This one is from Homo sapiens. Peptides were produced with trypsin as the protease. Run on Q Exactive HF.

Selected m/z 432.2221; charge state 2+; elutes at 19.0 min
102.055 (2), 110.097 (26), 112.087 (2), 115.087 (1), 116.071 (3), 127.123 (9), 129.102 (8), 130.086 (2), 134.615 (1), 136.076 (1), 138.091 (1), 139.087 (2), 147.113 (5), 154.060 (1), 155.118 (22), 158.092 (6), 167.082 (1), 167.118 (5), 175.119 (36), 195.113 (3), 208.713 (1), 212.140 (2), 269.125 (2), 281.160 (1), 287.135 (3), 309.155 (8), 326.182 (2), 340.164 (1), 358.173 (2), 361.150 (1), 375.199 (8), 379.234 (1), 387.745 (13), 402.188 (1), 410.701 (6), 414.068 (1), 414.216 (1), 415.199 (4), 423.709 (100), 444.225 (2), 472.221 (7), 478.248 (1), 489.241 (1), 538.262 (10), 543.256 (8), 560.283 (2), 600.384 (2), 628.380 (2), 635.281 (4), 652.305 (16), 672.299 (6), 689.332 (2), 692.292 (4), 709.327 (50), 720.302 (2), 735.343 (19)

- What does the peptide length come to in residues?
  Peptide length = 7 residues.

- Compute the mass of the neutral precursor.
  Multiplying (m/z − 1.00728) by 2 gives a neutral mass of 862.430 Da.

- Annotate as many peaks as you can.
  175.119 (y1); 375.199 (y3); 538.262 (y4); 652.305 (y5); 709.327 (y6); 155.118 (b1); 212.140 (b2); 326.182 (b3); 489.241 (b4); 560.283 (b5); 689.332 (b6); 158.092 (y1-NH3); 287.135 (y2-NH3); 358.173 (y3-NH3); 635.281 (y5-NH3); 195.113 (b2-NH3); 309.155 (b3-NH3); 472.221 (b4-NH3); 543.256 (b5-NH3); 672.299 (b6-NH3); 127.123 (a1); 423.709 (p-NH3 2+); 102.055 (Imm-E); 112.087 (Imm-R-NH3); 136.076 (Imm-Y)

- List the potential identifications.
  [Delta:H(2)C(2)]-KGNYAER (very likely)

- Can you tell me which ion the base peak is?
  Ion p-NH3 2+ is the peak at m/z 423.709: the whole peptide after loss of ammonia.

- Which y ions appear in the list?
  y1, y3, y4, y5 and y6.